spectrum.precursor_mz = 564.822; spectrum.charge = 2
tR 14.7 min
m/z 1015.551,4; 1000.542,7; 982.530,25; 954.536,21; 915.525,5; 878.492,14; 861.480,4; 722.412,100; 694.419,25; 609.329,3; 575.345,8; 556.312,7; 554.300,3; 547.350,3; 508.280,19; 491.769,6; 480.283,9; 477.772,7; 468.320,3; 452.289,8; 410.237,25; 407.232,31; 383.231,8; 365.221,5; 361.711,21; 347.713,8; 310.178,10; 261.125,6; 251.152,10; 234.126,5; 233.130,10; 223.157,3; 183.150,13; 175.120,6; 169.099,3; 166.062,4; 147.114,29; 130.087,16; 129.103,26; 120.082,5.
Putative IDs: {"LHRPAFPYK": 0.99}
Modified residues: none; Bond coverage: 6 of 8; Precursor neutral mass: 1127.629 Da; Termini: one end was not made by the enzyme; Residues the ladder does not order: R3-A5
Fragment ions:
imm F 120.082
y1-18 129.103
y1-17 130.087
y1 147.114
int(PA) 169.099
a2 223.157
int(PY-28) 233.130
b2 251.152
int(PY) 261.125
y2 310.178
b6(2+) 361.711
y3 407.232
b7(2+) 410.237
b8(2+) 491.769
y8(2+) 508.280
a5 547.350
y4 554.300
prec-17(2+) 556.312
b5 575.345
a6 694.419
b6 722.412
y7 878.492
a8 954.536
b8 982.530
y8 1015.551

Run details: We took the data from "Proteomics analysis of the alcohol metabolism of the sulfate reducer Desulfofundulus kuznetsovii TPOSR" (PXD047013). Organism(s): Desulfofundulus sp. TPOSR. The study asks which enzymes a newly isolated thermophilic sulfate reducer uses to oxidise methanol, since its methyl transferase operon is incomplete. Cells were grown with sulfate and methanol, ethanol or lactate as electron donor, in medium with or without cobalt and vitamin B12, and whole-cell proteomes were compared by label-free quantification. Experimental condition: strain: TPOSR (DSM 110707); genome: GCF_011393055.1; material: cells; treatment: methanol (20 mM) as electron donor; time: mid-exponential phase. The proteins underwent trypsin digestion. Spectra were acquired by HCD fragmentation; the instrument was Orbitrap Exploris 480.